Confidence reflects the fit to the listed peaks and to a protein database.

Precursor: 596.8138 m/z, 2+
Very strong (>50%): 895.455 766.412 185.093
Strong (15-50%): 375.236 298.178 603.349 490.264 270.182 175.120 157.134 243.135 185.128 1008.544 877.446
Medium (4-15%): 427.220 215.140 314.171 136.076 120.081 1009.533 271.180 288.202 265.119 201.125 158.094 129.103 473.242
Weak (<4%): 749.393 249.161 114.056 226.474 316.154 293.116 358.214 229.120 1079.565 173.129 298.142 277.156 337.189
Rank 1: (+42.01)-AALEYLDSLR
Confidence: 0.99
Modifications: acetylation on the N-terminus
Formula: C53H85N13O18
Precursor error: -0.4 ppm
Share of listed intensity explained: 96%
Residues whose order the peaks leave open: none
Ions assigned: 114.056 is b1, 136.076 is immonium Y, 157.134 is internal-AL-CO, 158.094 is y1-NH3, 173.129 is internal-SL-CO, 175.120 is y1, 185.093 is b2, 185.128 is internal-AL, 201.125 is internal-SL, 215.140 is internal-LE-CO, 229.120 is internal-LD, 243.135 is internal-LE, 249.161 is internal-YL-CO, 265.119 is internal-EY-CO, 270.182 is a3, 271.180 is y2-NH3, 277.156 is internal-YL, 288.202 is y2, 293.116 is internal-EY, 298.142 is internal-LDS-H2O, 298.178 is b3, 314.171 is internal-ALE, 316.154 is internal-LDS, 358.214 is y3-NH3, 375.236 is y3, 427.220 is b4, 473.242 is y4-NH3, 490.264 is y4, 603.349 is y5, 749.393 is y6-NH3, 766.412 is y6, 877.446 is y7-H2O, 895.455 is y7, 1008.544 is y8

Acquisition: Enzyme used for proteolysis: trypsin. The technique used to fragment the peptides was HCD.